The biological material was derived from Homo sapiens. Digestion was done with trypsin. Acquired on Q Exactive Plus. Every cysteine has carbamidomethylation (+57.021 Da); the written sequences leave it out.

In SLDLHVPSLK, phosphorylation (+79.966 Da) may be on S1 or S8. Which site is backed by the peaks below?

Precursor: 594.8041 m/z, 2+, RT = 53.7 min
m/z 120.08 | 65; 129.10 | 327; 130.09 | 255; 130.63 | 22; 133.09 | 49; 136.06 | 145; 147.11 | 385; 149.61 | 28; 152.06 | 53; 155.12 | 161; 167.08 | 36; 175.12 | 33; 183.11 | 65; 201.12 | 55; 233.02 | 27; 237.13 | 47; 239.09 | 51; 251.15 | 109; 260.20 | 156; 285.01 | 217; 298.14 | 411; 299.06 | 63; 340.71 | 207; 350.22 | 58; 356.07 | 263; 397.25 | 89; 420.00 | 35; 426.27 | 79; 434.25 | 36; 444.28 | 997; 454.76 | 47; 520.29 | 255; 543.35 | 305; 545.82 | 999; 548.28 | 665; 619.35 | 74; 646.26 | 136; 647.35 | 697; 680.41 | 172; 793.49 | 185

The signal assigned to y6^2 at 340.71, y4 at 444.28 and y5 at 543.35 is compatible with S1 and not with S8. The residue carrying it is S1: S[Phospho]LDLHVPSLK.

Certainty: confident
Ions assigned: y1-18 at 129.10, y1-17 at 130.09, y1 at 147.11, b2-98 at 183.11, SL internal at 201.12, HV internal at 237.13, LH internal at 251.15, y2 at 260.20, b3-98 at 298.14, y6^2 at 340.71, LHV internal at 350.22, y7^2 at 397.25, y4-18 at 426.27, y4 at 444.28, y8^2 at 454.76, y5 at 543.35, parent-98^2 at 545.82, b5-98 at 548.28, b5 at 646.26, b6-98 at 647.35, y6 at 680.41, y7 at 793.49